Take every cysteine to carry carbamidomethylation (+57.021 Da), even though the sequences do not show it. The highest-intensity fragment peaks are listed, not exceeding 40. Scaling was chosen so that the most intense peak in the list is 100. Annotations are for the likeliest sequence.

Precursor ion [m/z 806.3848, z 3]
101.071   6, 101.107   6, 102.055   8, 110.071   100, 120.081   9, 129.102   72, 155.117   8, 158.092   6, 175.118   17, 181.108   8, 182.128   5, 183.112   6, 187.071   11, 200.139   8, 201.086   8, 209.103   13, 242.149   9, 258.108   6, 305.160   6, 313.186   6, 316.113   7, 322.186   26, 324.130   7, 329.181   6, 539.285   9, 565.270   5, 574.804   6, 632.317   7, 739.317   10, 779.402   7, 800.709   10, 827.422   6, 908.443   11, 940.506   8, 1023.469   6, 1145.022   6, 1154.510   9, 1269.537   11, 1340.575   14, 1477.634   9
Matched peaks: {"y1": 175.118, "y2": 322.186, "y4": 565.270, "y6": 779.402, "y7": 908.443, "y8": 1023.469, "y9": 1154.510, "y10": 1269.537, "y11": 1340.575, "y12": 1477.634, "y12++": 739.317, "y20++": 1145.022, "b2": 200.139, "b3": 329.181, "b8": 827.422, "b9": 940.506, "b10++": 539.285, "b11++": 574.804, "b12++": 632.317, "y1-NH3": 158.092, "y2-NH3": 305.160, "b2-H2O": 182.128, "b2-NH3": 183.112, "a1": 101.107, "precursor-NH3+++": 800.709, "int(HA-CO)": 181.108, "int(EG)": 187.071, "int(AE)": 201.086, "int(HA)": 209.103, "int(LQ)": 242.149, "int(AEG)": 258.108, "int(LQA)": 313.186, "int(EGE)": 316.113, "int(HAD)": 324.130, "immonium Q": 101.071, "immonium E": 102.055, "immonium H": 110.071, "immonium F": 120.081}
Proposed peptide: KAEGELQAIHADMDETLNEFR
Match confidence: 99%
Precursor error: -0.1 ppm
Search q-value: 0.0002
Residues whose order the peaks leave open: G4-A8, T16-L17, N18-E19

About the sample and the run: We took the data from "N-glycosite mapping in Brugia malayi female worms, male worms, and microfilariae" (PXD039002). organism=Brugia malayi. Cleavage enzyme: trypsin. Data were collected on Q Exactive.